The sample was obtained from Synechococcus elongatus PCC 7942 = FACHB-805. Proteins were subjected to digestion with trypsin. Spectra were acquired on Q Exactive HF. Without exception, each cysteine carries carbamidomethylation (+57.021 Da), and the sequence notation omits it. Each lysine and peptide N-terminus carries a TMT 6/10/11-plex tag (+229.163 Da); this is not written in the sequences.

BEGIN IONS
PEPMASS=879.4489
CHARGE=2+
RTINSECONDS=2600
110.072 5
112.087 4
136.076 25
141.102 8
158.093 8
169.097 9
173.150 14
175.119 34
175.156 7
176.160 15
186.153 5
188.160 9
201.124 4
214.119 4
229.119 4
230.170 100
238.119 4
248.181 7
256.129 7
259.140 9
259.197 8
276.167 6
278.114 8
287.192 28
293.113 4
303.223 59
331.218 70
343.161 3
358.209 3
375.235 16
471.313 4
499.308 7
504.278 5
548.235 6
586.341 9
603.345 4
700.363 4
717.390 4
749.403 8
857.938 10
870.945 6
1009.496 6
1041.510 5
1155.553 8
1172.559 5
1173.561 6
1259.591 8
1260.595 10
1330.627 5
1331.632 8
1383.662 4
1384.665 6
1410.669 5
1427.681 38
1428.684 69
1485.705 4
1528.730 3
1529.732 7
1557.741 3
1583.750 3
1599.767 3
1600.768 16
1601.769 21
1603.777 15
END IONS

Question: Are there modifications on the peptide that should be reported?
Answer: The answer is no.

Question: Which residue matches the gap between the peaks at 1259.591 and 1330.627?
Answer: The spacing of 71.036 matches alanine (A), whose residue mass is 71.037.

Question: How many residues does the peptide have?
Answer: It contains 13 residues.

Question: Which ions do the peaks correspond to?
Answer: 175.119 y1 +R, 276.167 y2 +T, 375.235 y3 +V, 504.278 y4 +E, 603.345 y5 +V, 717.390 y6 +N, 1009.496 y8 +EY, 1172.559 y9 +Y, 1259.591 y10 +S, 1330.627 y11 +A, 1427.681 y12 +P, 331.218 b1 +T, 499.308 b3 +PA, 586.341 b4 +S, 749.403 b5 +Y, 1041.510 b7 +EY, 1155.553 b8 +N, 1383.662 b10 +VE, 158.093 y1-NH3, 259.140 y2-NH3, 358.209 y3-NH3, 700.363 y6-NH3, 303.223 a1, 471.313 a3, 141.102 internal PA-CO, 169.097 internal PA, 201.124 internal VT, 214.119 internal NV, 229.119 internal VE, 238.119 internal PAS-H2O, 256.129 internal PAS, 278.114 internal YN, 293.113 internal YE, 343.161 internal NVE, 548.235 internal PASYE, 112.087 imm(R-NH3), 136.076 imm(Y), 230.170 tag ion, 1173.561 y9 M+1, 1260.595 y10 M+1, 1331.632 y11 M+1, 1384.665 b10 M+1

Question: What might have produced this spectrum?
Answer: TPASYEYNVEVTR (99%)